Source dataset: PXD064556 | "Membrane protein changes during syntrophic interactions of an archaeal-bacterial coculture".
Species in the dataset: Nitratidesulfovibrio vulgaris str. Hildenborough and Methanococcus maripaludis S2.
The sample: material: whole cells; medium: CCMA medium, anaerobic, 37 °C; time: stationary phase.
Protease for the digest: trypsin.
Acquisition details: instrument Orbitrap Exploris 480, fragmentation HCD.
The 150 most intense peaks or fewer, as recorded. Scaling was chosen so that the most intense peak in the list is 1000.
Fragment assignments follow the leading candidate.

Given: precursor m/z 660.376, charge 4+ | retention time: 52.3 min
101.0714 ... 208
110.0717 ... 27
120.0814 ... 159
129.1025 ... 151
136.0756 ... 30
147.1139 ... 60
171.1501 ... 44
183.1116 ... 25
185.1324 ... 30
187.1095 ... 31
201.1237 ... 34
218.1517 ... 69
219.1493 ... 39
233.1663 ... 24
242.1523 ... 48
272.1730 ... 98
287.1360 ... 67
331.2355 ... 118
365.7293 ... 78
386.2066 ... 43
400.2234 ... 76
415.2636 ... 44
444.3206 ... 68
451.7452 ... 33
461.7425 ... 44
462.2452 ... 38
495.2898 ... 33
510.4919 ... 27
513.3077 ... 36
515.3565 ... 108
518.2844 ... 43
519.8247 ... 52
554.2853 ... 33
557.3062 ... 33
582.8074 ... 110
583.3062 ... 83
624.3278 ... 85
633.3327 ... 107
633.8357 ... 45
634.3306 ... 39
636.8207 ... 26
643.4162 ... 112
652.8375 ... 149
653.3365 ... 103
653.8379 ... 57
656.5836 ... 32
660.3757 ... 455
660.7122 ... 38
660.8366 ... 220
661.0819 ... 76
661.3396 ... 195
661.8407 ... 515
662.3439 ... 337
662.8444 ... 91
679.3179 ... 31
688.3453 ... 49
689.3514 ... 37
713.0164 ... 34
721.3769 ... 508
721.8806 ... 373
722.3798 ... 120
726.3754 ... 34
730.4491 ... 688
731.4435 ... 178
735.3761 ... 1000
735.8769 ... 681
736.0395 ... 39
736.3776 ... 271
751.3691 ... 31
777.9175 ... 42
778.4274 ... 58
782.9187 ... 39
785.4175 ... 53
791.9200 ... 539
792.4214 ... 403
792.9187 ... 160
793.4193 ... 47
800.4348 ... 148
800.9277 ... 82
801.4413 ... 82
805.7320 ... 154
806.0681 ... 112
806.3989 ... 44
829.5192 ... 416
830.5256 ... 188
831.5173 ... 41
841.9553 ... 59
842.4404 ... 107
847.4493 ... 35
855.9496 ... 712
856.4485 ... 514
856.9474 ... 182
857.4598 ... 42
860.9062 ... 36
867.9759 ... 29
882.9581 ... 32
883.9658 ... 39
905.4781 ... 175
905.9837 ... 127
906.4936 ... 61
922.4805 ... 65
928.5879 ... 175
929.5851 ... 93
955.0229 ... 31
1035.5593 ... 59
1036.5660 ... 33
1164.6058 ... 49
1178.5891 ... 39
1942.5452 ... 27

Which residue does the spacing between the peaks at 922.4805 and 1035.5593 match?
Peak-to-peak difference 113.0788; matches leucine or isoleucine (L/I), residue mass 113.0841.

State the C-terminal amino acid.
K (lysine).

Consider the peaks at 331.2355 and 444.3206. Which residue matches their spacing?
Observed 113.0851, residue mass 113.0841, matched to leucine or isoleucine (L/I).

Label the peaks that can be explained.
101.0714 imm(Q); 110.0717 imm(H); 120.0814 imm(F); 129.1025 y1-H2O+; 147.1139 y1+; 183.1116 b2-H2O+; 187.1095 int VS; 201.1237 b2+; 218.1517 y2+; 242.1523 int LQ; 287.1360 int SQA; 331.2355 y3+; 365.7293 y7++; 386.2066 int VSQA; 400.2234 int SQAI; 415.2636 y8++; 444.3206 y4+; 461.7425 b8++; 462.2452 b8++ iso1; 515.3565 y5+; 518.2844 b9++; 519.8247 y10-H2O++; 582.8074 b10++; 583.3062 b10++ iso1; 624.3278 b11-H2O++; 633.3327 b11++; 633.8357 b11++ iso1; 643.4162 y6+; 652.8375 b12-H2O++; 653.3365 b12-H2O++ iso1; 653.8379 b12-H2O++ iso2; 660.3757 precursor++++; 726.3754 b13-H2O++; 730.4491 y7+; 735.3761 b13++; 735.8769 b13++ iso1; 736.3776 b13++ iso2; 782.9187 b14-H2O++; 785.4175 b7+; 791.9200 b14++; 792.4214 b14++ iso1; 792.9187 b14++ iso2; 793.4193 b14++ iso3; 829.5192 y8+; 830.5256 y8+ iso1; 855.9496 b15++; 856.4485 b15++ iso1; 856.9474 b15++ iso2; 905.4781 b16++; 905.9837 b16++ iso1; 906.4936 b16++ iso2; 922.4805 b8+; 928.5879 y9+; 929.5851 y9+ iso1; 955.0229 b17++; 1035.5593 b9+; 1036.5660 b9+ iso1; 1164.6058 b10+

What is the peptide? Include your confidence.
VTADRLEHLETGFLQVVSQAILAK
Probability correct: 99%

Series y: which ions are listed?
y1, y2, y3, y4, y5, y6, y7, y8 and y9.

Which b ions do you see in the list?
b2, b7, b8, b9, b10, b11, b13, b14, b15, b16 and b17.

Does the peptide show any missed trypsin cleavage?
Missed cleavages: 1; C-terminal to R5.